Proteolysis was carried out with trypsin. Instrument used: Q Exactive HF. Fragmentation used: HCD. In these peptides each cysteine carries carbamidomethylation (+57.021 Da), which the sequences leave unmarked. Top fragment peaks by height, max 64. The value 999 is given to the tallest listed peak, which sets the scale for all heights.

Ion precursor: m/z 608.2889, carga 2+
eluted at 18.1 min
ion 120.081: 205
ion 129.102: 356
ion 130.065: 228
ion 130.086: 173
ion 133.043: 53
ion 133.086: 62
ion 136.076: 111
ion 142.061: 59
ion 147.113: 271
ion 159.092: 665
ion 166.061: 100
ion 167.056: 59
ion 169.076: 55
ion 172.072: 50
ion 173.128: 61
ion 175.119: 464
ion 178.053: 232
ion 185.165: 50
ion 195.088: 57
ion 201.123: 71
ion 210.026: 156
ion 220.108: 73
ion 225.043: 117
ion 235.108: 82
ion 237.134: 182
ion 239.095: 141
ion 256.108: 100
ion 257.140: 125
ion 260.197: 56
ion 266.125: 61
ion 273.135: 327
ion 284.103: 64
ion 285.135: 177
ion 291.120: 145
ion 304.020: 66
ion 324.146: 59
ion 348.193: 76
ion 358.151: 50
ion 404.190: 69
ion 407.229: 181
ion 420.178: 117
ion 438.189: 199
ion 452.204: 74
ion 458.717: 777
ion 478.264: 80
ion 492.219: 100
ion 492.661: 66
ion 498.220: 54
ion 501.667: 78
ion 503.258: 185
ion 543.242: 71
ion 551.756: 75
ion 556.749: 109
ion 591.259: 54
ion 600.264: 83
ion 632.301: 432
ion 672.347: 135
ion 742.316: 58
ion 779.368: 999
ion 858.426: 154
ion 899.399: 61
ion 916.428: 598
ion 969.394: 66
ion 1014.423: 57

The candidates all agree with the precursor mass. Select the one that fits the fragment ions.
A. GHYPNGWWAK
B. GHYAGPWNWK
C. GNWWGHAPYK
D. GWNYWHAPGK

C, that is, GNWWGHAPYK. Matched b and y ions by option: 4 for A, 4 for B, 7 for C and 3 for D.

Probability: 99%
Fragment matches: {"129.102": "y1-H2O", "130.086": "y1-NH3", "136.076": "immonium Y", "147.113": "y1", "159.092": "immonium W", "172.072": "b2", "358.151": "b3", "407.229": "y3", "478.264": "y4", "672.347": "y6", "858.426": "y7"}